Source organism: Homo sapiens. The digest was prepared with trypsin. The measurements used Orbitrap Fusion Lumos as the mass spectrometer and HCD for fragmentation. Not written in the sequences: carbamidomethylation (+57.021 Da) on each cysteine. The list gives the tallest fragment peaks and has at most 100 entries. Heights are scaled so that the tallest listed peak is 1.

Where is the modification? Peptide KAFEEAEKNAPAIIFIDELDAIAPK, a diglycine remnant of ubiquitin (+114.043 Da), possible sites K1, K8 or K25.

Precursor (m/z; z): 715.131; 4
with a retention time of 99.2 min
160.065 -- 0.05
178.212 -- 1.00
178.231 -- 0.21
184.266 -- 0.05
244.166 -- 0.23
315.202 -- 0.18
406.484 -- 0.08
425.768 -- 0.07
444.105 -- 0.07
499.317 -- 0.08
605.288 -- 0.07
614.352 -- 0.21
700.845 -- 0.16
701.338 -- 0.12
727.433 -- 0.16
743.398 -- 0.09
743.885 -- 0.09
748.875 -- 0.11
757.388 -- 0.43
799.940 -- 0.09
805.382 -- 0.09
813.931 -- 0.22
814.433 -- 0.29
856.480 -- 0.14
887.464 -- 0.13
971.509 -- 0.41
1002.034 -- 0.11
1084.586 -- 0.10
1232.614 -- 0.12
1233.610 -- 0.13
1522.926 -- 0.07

Answer: K8 (KAFEEAEK[GG]NAPAIIFIDELDAIAPK). b5 at 605.288 and b7 at 805.382 will fit K8 but will not fit K1. ion(s): y2 at 244.166, b13++ at 757.388 and y9 at 971.509 | fits: K8 | does not fit: K25.

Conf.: 90%
Not ruled out: K[GG]AFEEAEKNAPAIIFIDELDAIAPK [10%]
Assignments for the leading candidate: 244.17 y2; 315.20 y3; 499.32 y5; 605.29 b5; 614.35 y6; 700.85 b12++; 727.43 y7; 748.88 b13-NH3++; 757.39 b13++; 805.38 b7; 813.93 b14++; 814.43 b14++ isotope; 856.48 y8; 887.46 b15++; 971.51 y9; 1084.59 y10; 1232.61 b10; 1233.61 b10 isotope